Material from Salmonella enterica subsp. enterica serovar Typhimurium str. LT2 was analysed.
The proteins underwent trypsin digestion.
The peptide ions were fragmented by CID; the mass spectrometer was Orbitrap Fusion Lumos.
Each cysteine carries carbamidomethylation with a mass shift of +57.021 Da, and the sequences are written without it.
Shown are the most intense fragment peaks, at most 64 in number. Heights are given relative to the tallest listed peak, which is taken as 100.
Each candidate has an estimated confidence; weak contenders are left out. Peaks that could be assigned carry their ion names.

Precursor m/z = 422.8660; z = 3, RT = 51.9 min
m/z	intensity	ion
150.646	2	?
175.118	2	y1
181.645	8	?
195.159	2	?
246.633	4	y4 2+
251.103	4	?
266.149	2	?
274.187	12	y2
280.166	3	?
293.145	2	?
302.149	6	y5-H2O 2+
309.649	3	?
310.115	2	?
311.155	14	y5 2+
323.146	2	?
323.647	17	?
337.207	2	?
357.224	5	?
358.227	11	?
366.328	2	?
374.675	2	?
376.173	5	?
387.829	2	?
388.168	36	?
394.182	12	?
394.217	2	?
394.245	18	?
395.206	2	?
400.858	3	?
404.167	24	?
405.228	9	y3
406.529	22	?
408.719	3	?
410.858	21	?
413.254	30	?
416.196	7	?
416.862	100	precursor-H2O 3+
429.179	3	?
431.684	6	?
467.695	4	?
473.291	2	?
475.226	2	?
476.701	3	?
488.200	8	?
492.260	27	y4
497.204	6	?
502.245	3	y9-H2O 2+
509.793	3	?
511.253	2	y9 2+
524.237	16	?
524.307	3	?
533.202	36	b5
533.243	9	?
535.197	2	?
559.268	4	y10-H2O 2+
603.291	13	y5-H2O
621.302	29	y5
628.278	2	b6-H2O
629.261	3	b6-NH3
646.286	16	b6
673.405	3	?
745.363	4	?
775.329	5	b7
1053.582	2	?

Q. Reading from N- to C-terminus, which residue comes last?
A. The residue is arginine (R).

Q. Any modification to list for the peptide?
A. None.

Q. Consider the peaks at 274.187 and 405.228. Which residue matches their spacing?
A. A gap of 131.041 fits methionine (M), residue mass 131.040.

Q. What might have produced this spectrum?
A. MNTDAIESMVR 99%